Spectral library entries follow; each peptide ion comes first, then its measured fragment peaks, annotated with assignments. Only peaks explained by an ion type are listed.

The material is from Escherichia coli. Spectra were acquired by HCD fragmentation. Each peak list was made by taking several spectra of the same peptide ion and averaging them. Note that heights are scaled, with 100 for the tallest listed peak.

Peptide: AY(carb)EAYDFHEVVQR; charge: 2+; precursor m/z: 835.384
<pre>
101.071 [3.9] "Q immonium";
102.055 [7.8] "E immonium";
110.072 [16.3] "H immonium";
120.081 [17.6] "F immonium";
136.076 [100.0] "Y immonium";
158.092 [3.1] "y1-NH3";
175.119 [33.6] "y1";
207.112 [18.1] "internal-AY-CO";
235.106 [12.2] "internal-AY";
267.112 [3.0] "internal-HE";
278.113 [32.9] "b2";
303.177 [10.6] "y2";
364.150 [25.0] "internal-EAY";
384.210 [9.6] "y6^2";
402.245 [18.5] "y3";
407.155 [40.5] "b3";
414.177 [2.6] "internal-FHE";
457.744 [8.4] "y7^2";
478.193 [16.8] "b4";
501.316 [18.0] "y4";
515.256 [8.1] "y8^2";
596.789 [15.0] "y9^2";
630.358 [26.5] "y5";
632.310 [18.2] "y10^2";
687.818 [8.5] "y11-H2O^2";
696.829 [9.4] "y11^2";
767.415 [33.9] "y6";
826.868 [13.2] "precursor-NH3^2";
914.484 [43.8] "y7";
1029.509 [43.8] "y8";
1169.441 [3.2] "b9";
1192.572 [43.5] "y9";
1263.605 [33.0] "y10";
1374.630 [2.6] "y11-H2O";
1392.644 [16.5] "y11";
1393.630 [3.4] "y11+i"
</pre>
Conf.: almost certain

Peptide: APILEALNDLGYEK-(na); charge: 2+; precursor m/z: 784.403
<pre>
102.055 [10.2] "E immonium";
136.076 [82.8] "Y immonium";
141.102 [57.0] "a2";
169.097 [100.0] "b2";
282.182 [32.9] "b3";
631.305 [21.6] "y5";
860.383 [9.2] "y7";
973.448 [11.2] "y8";
1044.496 [38.4] "y9";
1155.537 [9.1] "y10-H2O";
1173.541 [49.2] "y10";
1286.625 [68.5] "y11";
1399.715 [30.2] "b13"
</pre>
Conf.: almost certain